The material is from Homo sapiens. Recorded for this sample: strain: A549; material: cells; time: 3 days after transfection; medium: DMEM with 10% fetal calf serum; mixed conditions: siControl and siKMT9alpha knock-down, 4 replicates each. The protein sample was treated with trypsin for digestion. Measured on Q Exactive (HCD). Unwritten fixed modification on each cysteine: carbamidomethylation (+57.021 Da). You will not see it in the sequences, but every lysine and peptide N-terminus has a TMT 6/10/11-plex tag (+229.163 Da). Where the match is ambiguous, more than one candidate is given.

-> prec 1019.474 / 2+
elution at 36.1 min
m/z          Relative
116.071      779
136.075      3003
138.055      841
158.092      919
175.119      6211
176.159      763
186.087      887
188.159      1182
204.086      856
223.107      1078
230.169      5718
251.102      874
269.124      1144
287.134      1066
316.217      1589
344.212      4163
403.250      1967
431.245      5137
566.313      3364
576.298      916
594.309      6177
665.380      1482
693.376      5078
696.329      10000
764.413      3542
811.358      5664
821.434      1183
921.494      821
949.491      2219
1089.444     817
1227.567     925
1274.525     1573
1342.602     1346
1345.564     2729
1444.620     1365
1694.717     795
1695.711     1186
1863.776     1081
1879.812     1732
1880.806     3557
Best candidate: NSYVAGQYDDAASYQ(deam)R, secure, 98%
Molecular formula: C85[13C]4H129N22[15N]O32 | Intensity explained: 87% | Bond coverage: 10 of 15 | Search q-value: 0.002 | Source protein: Glucose-6-phosphate 1-dehydrogenase (G6PD, P11413) | Organism: Homo sapiens | Stretches of unproven order: Y8-D9, A11-Q15
Annotation:
  136.075 imm Y
  158.092 y1-17
  175.119 y1
  186.087 int. GQ
  223.107 int. SY-28
  230.169 whole tag
  251.102 int. SY
  287.134 y2-17
  316.217 a1
  344.212 b1
  403.250 a2
  431.245 b2
  566.313 a3
  576.298 b3-18
  594.309 b3
  665.380 a4
  693.376 b4
  696.329 y6
  764.413 b5
  811.358 y7
  821.434 b6
  921.494 a7
  949.491 b7
  1089.444 y9
  1274.525 y11
  1342.602 b10
  1345.564 y12
  1444.620 y13
  1694.717 y15
  1695.711 y15 13C